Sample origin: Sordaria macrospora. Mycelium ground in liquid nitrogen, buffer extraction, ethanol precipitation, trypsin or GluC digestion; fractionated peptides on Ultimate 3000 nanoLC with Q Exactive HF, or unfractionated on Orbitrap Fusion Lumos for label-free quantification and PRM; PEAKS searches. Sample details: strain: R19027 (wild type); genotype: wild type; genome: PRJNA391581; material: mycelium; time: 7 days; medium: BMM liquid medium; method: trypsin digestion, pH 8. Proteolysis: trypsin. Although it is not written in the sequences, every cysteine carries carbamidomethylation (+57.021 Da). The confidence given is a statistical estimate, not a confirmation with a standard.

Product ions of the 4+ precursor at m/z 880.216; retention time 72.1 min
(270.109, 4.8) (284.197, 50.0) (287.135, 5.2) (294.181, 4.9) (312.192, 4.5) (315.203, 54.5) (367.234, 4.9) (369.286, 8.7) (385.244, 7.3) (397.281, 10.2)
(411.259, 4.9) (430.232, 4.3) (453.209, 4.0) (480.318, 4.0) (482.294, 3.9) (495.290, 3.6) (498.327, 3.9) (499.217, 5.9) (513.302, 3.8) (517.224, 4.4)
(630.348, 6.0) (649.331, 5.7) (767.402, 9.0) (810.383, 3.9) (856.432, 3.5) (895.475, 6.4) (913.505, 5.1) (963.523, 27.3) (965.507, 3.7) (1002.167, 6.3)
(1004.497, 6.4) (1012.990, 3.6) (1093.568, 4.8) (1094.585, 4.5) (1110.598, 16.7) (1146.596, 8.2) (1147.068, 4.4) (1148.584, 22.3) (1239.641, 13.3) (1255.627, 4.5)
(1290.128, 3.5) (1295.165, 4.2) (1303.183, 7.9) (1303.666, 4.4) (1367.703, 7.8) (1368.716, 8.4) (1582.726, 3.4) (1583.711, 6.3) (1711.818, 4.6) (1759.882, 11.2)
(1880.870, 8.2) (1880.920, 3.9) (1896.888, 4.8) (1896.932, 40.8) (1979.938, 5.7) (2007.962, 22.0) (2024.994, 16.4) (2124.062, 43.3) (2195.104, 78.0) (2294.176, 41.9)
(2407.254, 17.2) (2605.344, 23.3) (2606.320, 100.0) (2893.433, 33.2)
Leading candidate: VAIITQGTEPTIVAVQGEDEVKEFPVHSIDPAK
Match confidence: 99%
Not ruled out: none close
PTMs: none
Formula: C157H253N39O52
Theoretical neutral mass: 3516.8352 Da
Matched intensity: 66%
Order not fixed by the main ion series: V1-I3, Q6-T8, P10-T11, G17-K22, P25-V26, S28-I29, P31-K33
Peak assignments: 315.203: y3 | 430.232: y4 | 630.348: y6 | 767.402: y7 | 963.523: y9 | 1110.598: y10 | 1239.641: y11 | 1896.932: y17 | 2024.994: y18 | 1012.990: y18 2+ | 2124.062: y19 | 2195.104: y20 | 2294.176: y21 | 2407.254: y22 | 2605.344: y24 | 1303.183: y24 2+ | 1367.703: y25 2+ | 284.197: b3 | 397.281: b4 | 498.327: b5 | 913.505: b9 | 2007.962: y18-NH3 | 1004.497: y18-NH3 2+ | 480.318: b5-H2O | 1094.585: b11-NH3 | 369.286: a4 | 287.135: int(TQG) | 294.181: int(PTI-H2O) | 312.192: int(PTI) | 385.244: int(TIVA) | 411.259: int(PTIV) | 453.209: int(HSID) | 482.294: int(PTIVA) | 649.331: int(PVHSID)